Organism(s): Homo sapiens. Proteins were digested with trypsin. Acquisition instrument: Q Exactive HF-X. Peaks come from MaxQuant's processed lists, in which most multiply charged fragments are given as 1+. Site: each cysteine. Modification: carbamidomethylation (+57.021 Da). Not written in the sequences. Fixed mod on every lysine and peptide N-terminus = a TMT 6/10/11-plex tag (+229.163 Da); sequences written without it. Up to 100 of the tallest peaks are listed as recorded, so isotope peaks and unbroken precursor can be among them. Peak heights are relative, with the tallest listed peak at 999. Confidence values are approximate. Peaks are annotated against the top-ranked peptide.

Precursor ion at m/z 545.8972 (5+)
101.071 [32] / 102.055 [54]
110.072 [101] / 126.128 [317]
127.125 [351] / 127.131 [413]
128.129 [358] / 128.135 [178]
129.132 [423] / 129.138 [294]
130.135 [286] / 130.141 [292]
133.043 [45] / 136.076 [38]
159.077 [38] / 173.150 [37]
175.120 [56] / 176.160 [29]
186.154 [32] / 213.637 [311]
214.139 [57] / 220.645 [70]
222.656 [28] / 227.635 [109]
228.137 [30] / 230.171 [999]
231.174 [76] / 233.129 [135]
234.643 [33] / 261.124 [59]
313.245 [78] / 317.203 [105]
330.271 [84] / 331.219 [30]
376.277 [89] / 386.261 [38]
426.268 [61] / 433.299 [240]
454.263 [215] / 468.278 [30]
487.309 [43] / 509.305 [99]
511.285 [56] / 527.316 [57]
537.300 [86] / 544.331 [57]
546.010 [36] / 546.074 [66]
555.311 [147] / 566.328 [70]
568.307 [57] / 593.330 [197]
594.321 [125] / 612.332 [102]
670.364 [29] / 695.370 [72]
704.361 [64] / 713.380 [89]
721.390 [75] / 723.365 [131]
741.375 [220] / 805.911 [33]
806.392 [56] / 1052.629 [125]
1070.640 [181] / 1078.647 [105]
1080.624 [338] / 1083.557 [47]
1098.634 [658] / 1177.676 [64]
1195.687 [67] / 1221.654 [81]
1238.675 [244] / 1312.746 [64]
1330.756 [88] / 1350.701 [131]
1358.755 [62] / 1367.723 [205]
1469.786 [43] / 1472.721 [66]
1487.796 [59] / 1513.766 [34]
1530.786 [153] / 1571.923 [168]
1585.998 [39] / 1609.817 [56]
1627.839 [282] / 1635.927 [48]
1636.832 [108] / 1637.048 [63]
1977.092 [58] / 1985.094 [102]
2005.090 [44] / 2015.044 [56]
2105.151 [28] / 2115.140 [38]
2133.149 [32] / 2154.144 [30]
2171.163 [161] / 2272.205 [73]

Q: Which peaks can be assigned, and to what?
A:
y1	376.277
y2	433.299
y3	593.330
y4	721.390
y5	1078.647
y6	1238.675
y7	1367.723
y8	1530.786
y9	1627.839
y10	1985.094
y12	2171.163
y13	2272.205
b1	317.203
b2	454.263
b2^2	227.635
b3	555.311
b4	612.332
b5	741.375
b6	1098.634
b7	1195.687
b8	1358.755
b9	1487.796
b11	2005.090
b12	2133.149
y4-NH3	704.361
y6-NH3	1221.654
y7-NH3	1350.701
y8-NH3	1513.766
y9-H2O	1609.817
y9-NH3^2	805.911
y12-NH3	2154.144
b3-H2O	537.300
b4-H2O	594.321
b5-H2O	723.365
b6-H2O	1080.624
b7-H2O	1177.676
b9-H2O	1469.786
b12-H2O	2115.140
a2	426.268
a3	527.316
a5	713.380
a6	1070.640
a8	1330.756
a11	1977.092
a12	2105.151
int(TG)	159.077
int(PY-CO)	233.129
int(PY)	261.124
int(EK)	487.309
int(GEK)	544.331
int(CKQC)	806.392
imm. Q	101.071
imm. E	102.055
imm. H	110.072
imm. C(cam)	133.043
imm. Y	136.076
cleaved tag	230.171
reporter ion	126.128
reporter ion	127.125
reporter ion	127.131
reporter ion	128.129
reporter ion	128.135
reporter ion	129.132
reporter ion	129.138
reporter ion	130.135
reporter ion	130.141
b2^2 iso1	228.137
cleaved tag iso1	231.174

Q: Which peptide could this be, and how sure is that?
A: SHTGEKPYECKQCGK
Reliability: firm